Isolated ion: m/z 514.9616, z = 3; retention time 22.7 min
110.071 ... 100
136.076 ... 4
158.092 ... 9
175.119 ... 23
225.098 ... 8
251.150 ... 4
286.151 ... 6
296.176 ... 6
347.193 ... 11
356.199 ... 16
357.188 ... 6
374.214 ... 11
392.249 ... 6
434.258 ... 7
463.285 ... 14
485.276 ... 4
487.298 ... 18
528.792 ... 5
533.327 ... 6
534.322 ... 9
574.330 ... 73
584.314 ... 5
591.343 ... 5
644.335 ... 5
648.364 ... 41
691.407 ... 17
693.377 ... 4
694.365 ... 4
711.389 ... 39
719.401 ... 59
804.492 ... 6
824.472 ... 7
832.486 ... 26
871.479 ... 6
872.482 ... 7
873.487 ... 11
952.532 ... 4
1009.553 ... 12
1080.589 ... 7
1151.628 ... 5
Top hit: (tmtpro)-SAAGGALHSLAGAR [confident, 99%]
PTMs: a TMTpro tag on the N-terminus; Precursor mass error: +2.0 ppm; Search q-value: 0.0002; From protein: Peroxisome biogenesis factor 10 (PEX10, O60683); Observed mass: 1541.863 Da
Ions assigned: 175.119: y1 +R, 374.214: y4 +AGA, 487.298: y5 +L, 574.330: y6 +S, 711.389: y7 +H, 356.199: y7^2, 824.472: y8 +L, 952.532: y10 +GA, 1009.553: y11 +G, 1080.589: y12 +A, 1151.628: y13 +A, 392.249: b1 +(tmtpro)-S, 463.285: b2 +A, 534.322: b3 +A, 591.343: b4 +G, 648.364: b5 +G, 719.401: b6 +A, 832.486: b7 +L, 485.276: b8^2 +H, 528.792: b9^2 +S, 158.092: y1-NH3, 286.151: y3-NH3, 357.188: y4-NH3, 693.377: y7-H2O, 694.365: y7-NH3, 347.193: y7-H2O^2, 691.407: a6, 804.492: a7, 225.098: int. HS, 251.150: int. LH, 110.071: Imm-H

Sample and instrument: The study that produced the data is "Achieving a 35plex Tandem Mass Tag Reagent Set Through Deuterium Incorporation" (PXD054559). The material is from Homo sapiens. Sample conditions: material: cells. Digest: trypsin. The technique used to fragment the peptides was HCD.